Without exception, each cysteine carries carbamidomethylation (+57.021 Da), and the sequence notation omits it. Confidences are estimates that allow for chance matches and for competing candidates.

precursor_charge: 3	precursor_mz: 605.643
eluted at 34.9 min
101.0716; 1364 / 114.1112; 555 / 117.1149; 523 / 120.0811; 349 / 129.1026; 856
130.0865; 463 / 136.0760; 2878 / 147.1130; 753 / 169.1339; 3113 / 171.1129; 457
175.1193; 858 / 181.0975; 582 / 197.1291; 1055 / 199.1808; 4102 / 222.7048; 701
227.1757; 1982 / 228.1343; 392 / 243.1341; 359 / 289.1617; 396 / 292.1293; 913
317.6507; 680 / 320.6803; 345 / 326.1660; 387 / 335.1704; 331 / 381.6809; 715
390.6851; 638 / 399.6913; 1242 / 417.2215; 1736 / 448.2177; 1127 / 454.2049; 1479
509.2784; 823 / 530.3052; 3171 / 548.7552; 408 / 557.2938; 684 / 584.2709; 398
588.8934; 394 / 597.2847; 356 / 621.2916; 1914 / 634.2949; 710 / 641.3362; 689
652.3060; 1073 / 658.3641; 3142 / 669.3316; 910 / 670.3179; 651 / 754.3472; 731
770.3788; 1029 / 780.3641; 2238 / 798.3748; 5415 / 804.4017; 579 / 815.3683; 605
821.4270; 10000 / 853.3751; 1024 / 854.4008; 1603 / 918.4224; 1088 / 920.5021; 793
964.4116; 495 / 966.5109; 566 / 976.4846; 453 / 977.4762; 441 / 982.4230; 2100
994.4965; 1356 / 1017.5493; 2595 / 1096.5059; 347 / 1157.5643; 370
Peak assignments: {"y1 +R": 175.1193, "y2 +N": 289.1617, "y3 +Q": 417.2215, "y4 +I": 530.3052, "y5 +Q": 658.3641, "y6 +Y": 821.4270, "y7 +V": 920.5021, "y8 +P": 1017.5493, "y8^2": 509.2784, "b6": 670.3179, "b7 +Q": 798.3748, "b7^2": 399.6913, "b8^2 +P": 448.2177, "b9 +V": 994.4965, "b10 +Y": 1157.5643, "y5-17": 641.3362, "y6-17": 804.4017, "b4-18": 454.2049, "b6-18": 652.3060, "b7-18": 780.3641, "b7-18^2": 390.6851, "b9-18": 976.4846, "b9-17": 977.4762, "a7": 770.3788, "int. PV-28": 169.1339, "int. PV": 197.1291, "int. YQ": 292.1293, "imm Q": 101.0716, "imm Y": 136.0760}
Rank 1: EGQ(+0.98)RPTQPVYQIQNR (fair, 75%); or EGQRPTQ(+0.98)PVYQIQNR (speculative, 25%)
Localization is not certain.

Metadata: The sample analysed here came from Homo sapiens. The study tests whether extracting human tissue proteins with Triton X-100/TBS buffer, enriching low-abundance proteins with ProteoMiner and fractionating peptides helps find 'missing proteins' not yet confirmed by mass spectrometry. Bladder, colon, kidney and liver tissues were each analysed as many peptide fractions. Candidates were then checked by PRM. Sample details: material: kidney tissue; method: LC-MS/MS, Q Exactive HF. Proteolysis: trypsin. Frag. method: HCD.